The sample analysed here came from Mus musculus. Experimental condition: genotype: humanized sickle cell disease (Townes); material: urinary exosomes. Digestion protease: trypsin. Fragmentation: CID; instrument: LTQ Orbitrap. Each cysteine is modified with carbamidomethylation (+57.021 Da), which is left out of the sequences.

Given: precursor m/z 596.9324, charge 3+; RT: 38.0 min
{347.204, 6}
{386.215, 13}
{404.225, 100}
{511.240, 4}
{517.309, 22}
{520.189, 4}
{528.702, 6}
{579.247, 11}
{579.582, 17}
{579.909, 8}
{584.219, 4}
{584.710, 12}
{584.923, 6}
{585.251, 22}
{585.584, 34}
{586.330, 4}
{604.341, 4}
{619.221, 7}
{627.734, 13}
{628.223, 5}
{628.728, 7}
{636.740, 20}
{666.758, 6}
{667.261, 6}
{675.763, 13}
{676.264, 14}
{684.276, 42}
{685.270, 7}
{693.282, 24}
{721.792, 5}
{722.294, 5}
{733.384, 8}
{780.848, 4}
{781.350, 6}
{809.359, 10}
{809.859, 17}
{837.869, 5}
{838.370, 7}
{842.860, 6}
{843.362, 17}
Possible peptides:
- NGGCEHICQESLGTAR [99%]
Chemical formula: C69H113N25O27S2; Monoisotopic mass: 1787.7679 Da; Intensity explained: 67%; Bonds covered: 9 of 15; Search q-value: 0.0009; From protein: Pro-epidermal growth factor (Egf, P01132); Organism: Mus musculus; Neutral mass: 1787.775 Da
Peak annotations:
| m/z | ion |
|---|---|
| 347.20 | y(3) |
| 386.22 | y(4)-H2O |
| 404.23 | y(4) |
| 511.24 | y(9)++ |
| 517.31 | y(5) |
| 520.19 | b(9)-NH3++ |
| 528.70 | b(9)++ |
| 584.22 | b(10)-H2O++ |
| 584.71 | b(10)-NH3++ |
| 586.33 | y(6)-H2O |
| 604.34 | y(6) |
| 627.73 | b(11)-H2O++ |
| 628.22 | b(11)-NH3++ |
| 628.73 | b(11)-NH3++ isotope |
| 636.74 | b(11)++ |
| 684.28 | b(12)-H2O++ |
| 693.28 | b(12)++ |
| 721.79 | b(13)++ |
| 722.29 | b(13)++ isotope |
| 733.38 | y(7) |
| 780.85 | y(13)++ |
| 781.35 | y(13)++ isotope |
| 809.36 | y(14)++ |
| 809.86 | y(14)++ isotope |
| 837.87 | y(15)++ |
| 838.37 | y(15)++ isotope |